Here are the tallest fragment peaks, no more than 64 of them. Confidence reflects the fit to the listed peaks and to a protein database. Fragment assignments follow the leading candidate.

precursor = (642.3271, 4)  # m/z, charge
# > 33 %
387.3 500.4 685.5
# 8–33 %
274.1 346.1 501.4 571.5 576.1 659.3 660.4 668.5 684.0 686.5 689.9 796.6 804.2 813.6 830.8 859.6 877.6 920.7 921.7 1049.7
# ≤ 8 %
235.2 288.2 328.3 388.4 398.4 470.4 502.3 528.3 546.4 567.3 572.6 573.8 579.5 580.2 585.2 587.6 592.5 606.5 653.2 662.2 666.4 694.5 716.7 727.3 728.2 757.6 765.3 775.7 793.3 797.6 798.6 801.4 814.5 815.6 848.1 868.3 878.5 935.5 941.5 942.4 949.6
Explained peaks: no assignments
Peptide call: unidentified

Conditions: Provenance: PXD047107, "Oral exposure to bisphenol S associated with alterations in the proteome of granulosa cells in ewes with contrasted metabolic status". The sample analysed here came from Ovis aries. The study examines how chronic oral bisphenol S exposure (0 or 50 µg/kg/day) affects the granulosa cell proteome of ewes on restricted or well-fed diets, in a 2x2 design with 4 pooled biological replicates per group. Granulosa cells lysed in SDS buffer; 50 µg protein run on SDS-PAGE, cut into 4 strips, in-gel reduced, alkylated, trypsin digested, C18 cleaned; nanoLC (C18, 90 min gradient) on LTQ Orbitrap Velos Pro, positive DDA top-20 CID. The sample: strain: Ile-de-France; material: granulosa cells from preovulatory follicles; fraction: gel band 2. The proteins were cleaved with trypsin. Measurements were performed with LTQ Orbitrap Velos as the instrument. Fragment masses are of low resolution, good to about 0.5 m/z.